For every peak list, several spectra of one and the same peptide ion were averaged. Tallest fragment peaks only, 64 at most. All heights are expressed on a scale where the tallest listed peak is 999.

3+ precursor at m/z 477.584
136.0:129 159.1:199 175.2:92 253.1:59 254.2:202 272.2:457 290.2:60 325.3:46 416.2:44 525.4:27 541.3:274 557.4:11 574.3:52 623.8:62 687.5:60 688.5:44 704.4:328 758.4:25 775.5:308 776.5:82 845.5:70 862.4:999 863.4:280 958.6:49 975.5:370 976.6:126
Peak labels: y1 +R = 175.2, y4 +HDN = 541.3, y5 +Y = 704.4, y6 +A = 775.5, y7 +S = 862.4, y8 +L = 975.5, y11++ +SAL = 623.8, y11+++ = 416.2, b3 +ALS = 272.2, y5-NH3 = 687.5, y6-NH3 = 758.4, y8-NH3 = 958.6, b3-H2O = 254.2, b4-H2O = 325.3, y6 13C = 776.5, y7 13C = 863.4, y8 13C = 976.6
Possible identities:
#1 ALSALLSAYHDNR, firm, 99%
Formula: C62H99N19O20
Calculated mass: 1429.7314 Da
Share of listed intensity explained: 85%
Bonds covered: 8 of 12
Order not shown by the fragments: A1-L2, A4-L5, H10-N12

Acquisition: The sample under study is from Zea mays. The peptide ions were fragmented by HCD. Fragment m/z values are accurate only to about 0.5.